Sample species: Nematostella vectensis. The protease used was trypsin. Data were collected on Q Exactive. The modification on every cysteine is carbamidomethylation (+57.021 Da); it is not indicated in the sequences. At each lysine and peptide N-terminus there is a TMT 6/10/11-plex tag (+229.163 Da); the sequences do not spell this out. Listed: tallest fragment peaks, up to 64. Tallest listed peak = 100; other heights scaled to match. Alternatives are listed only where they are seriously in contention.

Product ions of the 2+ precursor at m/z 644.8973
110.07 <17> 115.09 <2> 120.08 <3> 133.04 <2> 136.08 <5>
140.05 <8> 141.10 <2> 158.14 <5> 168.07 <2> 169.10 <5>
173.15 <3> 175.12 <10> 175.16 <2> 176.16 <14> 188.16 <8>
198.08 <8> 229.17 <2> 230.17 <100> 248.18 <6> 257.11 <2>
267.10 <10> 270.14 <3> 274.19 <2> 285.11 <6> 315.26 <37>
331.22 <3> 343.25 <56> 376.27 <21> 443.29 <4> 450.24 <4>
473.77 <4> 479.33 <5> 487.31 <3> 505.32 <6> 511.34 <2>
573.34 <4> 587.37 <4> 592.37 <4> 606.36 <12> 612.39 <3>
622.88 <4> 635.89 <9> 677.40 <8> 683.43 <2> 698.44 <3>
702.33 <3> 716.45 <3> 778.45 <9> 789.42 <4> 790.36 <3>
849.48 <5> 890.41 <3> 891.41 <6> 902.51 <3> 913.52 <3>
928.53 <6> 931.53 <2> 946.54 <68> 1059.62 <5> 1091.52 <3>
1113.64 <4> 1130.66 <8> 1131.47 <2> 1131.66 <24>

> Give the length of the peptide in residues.
Number of residues: 8.

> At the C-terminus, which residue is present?
K, lysine.

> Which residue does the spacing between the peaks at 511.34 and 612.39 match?
The separation is 101.05, consistent with threonine (T) at residue mass 101.05.

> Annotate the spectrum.
cleaved tag	230.17
y(7)	946.54
b(1)	343.25
a(1)	315.26
y(1)	376.27
y(3)	606.36
precursor-H2O++	635.89
y(5)	778.45
y(4)	677.40
y(2)	505.32
y(7)-H2O	928.53
y(6)	849.48
int PA	169.10
y(7)++	473.77
b(7)	913.52
int PAT	270.14
y(2)-H2O	487.31
b(4)	612.39
int PA-CO	141.10
b(3)	511.34
b(5)	683.43

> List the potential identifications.
LPATATEK
Probability: 0.99

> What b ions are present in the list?
b1, b3, b4, b5 and b7.

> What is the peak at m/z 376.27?
The identity of the m/z 376.27 peak is y(1): the last residue (K), charge 1+.